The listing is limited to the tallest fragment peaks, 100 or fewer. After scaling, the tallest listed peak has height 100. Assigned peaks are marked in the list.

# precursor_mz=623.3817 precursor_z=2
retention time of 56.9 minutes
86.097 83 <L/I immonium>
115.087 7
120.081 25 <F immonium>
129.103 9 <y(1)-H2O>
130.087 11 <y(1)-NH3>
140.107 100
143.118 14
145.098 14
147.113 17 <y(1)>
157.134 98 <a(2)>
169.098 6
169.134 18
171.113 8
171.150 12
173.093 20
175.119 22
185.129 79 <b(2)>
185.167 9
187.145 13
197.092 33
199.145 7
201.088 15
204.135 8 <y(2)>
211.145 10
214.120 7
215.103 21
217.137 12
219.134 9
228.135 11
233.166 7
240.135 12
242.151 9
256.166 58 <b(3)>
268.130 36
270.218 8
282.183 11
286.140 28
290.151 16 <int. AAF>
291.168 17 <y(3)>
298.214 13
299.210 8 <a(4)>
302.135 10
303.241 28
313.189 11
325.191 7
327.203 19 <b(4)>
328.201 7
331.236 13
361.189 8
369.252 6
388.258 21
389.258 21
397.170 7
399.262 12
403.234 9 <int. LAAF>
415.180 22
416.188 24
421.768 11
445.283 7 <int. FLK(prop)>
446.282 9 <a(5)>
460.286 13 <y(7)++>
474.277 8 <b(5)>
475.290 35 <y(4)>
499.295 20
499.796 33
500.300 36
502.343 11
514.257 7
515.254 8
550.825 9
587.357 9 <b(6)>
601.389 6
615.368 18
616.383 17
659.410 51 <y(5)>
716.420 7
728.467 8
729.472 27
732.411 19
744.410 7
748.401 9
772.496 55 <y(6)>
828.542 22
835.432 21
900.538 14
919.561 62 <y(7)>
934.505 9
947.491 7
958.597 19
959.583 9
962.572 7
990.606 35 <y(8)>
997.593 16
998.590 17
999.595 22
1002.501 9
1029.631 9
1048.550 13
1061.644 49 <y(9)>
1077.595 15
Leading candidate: ALAAFLK(prop)K(prop)SGK - strong, 90%
Calculated mass: 1244.7493 Da
Precursor mass error: -0.3 ppm
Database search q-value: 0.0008
Species: Homo sapiens
Order not fixed by the main ion series: A1-L2

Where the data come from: The sample comes from Homo sapiens. Sample details: strain: U2OS; material: cells (histone gel bands from total extract). The peptides come from proteins digested with trypsin. Spectra were recorded on Q Exactive HF using HCD fragmentation.